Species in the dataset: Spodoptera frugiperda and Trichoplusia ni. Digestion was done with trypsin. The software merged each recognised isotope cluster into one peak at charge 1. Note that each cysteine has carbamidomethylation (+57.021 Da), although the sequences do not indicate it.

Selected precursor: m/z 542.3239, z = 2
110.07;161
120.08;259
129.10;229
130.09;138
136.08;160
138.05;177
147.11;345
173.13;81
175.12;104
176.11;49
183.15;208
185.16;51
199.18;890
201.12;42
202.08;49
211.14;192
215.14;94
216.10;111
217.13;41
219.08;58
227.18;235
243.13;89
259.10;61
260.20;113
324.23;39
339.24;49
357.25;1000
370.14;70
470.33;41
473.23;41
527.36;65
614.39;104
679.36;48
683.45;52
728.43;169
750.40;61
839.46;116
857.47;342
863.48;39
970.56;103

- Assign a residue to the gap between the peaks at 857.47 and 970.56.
  The peaks are 113.09 apart, matching leucine or isoleucine (L/I) with residue mass 113.08.

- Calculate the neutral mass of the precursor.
  By the relation M = (m/z − 1.00728) × 2, M is 1082.633 Da.

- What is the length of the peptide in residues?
  It contains 10 residues.

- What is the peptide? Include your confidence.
  LLENSGLPLK
Posterior probability: 0.99

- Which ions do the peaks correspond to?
  129.10 -> y1-H2O, 130.09 -> y1-NH3, 147.11 -> y1, 183.15 -> internal-LP-CO, 199.18 -> a2, 202.08 -> internal-NS, 211.14 -> internal-LP, 215.14 -> internal-LE-CO, 227.18 -> b2, 243.13 -> internal-LE, 259.10 -> internal-NSG, 260.20 -> y2, 324.23 -> internal-LPL, 339.24 -> y3-H2O, 357.25 -> y3, 470.33 -> y4, 527.36 -> y5, 614.39 -> y6, 728.43 -> y7, 839.46 -> y8-H2O, 857.47 -> y8, 970.56 -> y9